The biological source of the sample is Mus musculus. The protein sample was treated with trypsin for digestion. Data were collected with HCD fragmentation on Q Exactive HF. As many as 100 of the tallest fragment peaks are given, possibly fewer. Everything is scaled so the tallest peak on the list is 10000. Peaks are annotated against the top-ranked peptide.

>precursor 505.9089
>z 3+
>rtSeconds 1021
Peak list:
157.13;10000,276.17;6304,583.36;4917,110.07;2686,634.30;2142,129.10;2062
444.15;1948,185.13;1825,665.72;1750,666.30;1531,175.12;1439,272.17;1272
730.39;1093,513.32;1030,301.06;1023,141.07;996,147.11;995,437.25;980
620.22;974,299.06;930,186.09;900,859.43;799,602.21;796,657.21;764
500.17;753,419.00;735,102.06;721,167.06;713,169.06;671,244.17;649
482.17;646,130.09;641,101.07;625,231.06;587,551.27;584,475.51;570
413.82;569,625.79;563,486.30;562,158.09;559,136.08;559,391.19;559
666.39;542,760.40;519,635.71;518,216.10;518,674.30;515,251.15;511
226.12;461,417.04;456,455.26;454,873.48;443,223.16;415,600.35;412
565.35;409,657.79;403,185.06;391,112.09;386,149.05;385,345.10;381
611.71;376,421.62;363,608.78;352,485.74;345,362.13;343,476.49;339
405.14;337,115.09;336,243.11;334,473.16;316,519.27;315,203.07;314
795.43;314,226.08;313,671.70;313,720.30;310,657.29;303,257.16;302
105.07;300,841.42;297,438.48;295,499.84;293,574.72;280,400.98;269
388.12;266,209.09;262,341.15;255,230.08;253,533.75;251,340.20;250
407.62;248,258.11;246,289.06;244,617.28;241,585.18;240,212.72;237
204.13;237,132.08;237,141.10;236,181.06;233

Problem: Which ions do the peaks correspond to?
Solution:
  147.11 y1 +K
  486.30 y4 +PNK
  583.36 y5 +P
  730.39 y6 +M[Oxidation]
  859.43 y7 +E
  551.27 y9++ +NQ
  608.78 y10++ +D
  666.30 y11++ +D
  185.13 b2 +AI
  657.29 b6
  129.10 y1-H2O
  130.09 y1-NH3
  666.39 y6-CH4SO
  795.43 y7-CH4SO
  841.42 y7-H2O
  485.74 y8-NH3++
  519.27 y9-CH4SO++
  634.30 y11-CH4SO++
  657.79 y11-NH3++
  157.13 a2
  340.20 int(PNK)
  345.10 int(DDN)
  405.14 int(QEM[Oxidation])
  437.25 int(PPNK)
  473.16 int(DDNQ)
  101.07 imm. Q
  102.06 imm. E

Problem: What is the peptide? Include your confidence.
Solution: AIDDNQEM[Oxidation]PPNKK
P(correct): 0.99

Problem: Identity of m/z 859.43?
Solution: Ion: y7. m/z: 859.43. Corresponds to the last 7 residues (EMPPNKK), charge 1+.